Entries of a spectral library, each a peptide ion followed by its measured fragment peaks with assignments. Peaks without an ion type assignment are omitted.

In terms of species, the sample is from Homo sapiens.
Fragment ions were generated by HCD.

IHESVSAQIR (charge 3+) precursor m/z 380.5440
110.071|11.3 (H immonium),
131.081|20.1 (SA-CO internal),
158.092|8.2 (y1-NH3),
159.076|13.0 (SA internal),
175.119|32.1 (y1),
200.103|7.2 (AQ internal),
200.121|3.4 (y3-NH3++),
208.634|3.1 (y3++),
223.155|4.9 (a2),
235.639|3.8 (y4-NH3++),
244.151|3.5 (y4++),
251.150|52.1 (b2),
267.108|12.1 (HE internal),
271.176|8.7 (y2-NH3),
279.156|2.7 (y5-NH3++),
287.134|5.2 (SAQ internal),
287.669|4.0 (y5++),
288.202|46.3 (y2),
327.166|6.6 (b6++),
336.129|8.5 (HES-H2O internal),
354.140|8.2 (HES internal),
362.183|2.9 (b3-H2O),
398.250|9.0 (y3-H2O),
399.234|30.0 (y3-NH3),
416.261|100.0 (y3),
449.214|27.9 (b4-H2O),
467.224|48.3 (b4),
470.272|10.7 (y4-NH3),
487.298|79.2 (y4),
548.282|23.3 (b5-H2O),
556.322|10.7 (y5-H2O),
557.308|12.4 (y5-NH3),
566.293|17.9 (b5),
574.330|99.0 (y5),
635.314|23.2 (b6-H2O),
653.324|8.3 (b6),
706.349|2.7 (b7-H2O)
Conf.: 0.99

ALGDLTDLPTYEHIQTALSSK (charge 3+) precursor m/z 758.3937
129.102|4.4 (y1-H2O),
147.113|3.5 (y1),
157.133|100.0 (a2),
185.128|39.2 (b2),
199.107|3.4 (PT internal),
201.123|6.2 (LS internal),
217.081|4.8 (TD internal),
229.118|3.6 (DL internal),
234.145|8.1 (y2),
242.150|9.1 (b3),
286.140|20.2 (LGD internal),
312.155|4.6 (DLT-H2O internal),
321.177|17.0 (y3),
330.166|11.1 (DLT internal),
357.177|29.6 (b4),
387.188|5.3 (GDLT internal),
399.222|2.9 (LGDL internal),
434.260|6.0 (y4),
442.265|7.4 (a5),
470.260|6.3 (b5),
491.214|4.0 (PTYE internal),
505.298|4.3 (y5),
606.347|7.6 (y6),
628.272|3.3 (PTYEH internal),
686.335|3.4 (b7),
734.404|9.8 (y7),
737.880|17.5 (y13++),
741.357|3.2 (PTYEHI internal),
794.422|4.5 (y14++),
847.489|8.9 (y8),
851.935|3.0 (y15++),
902.459|5.5 (y16++),
984.546|12.6 (y9),
1045.028|2.8 (y19++),
1045.529|4.5 (y19++ 13C),
1113.588|9.5 (y10),
1276.647|2.9 (y11),
1474.752|16.2 (y13)
Conf.: 0.99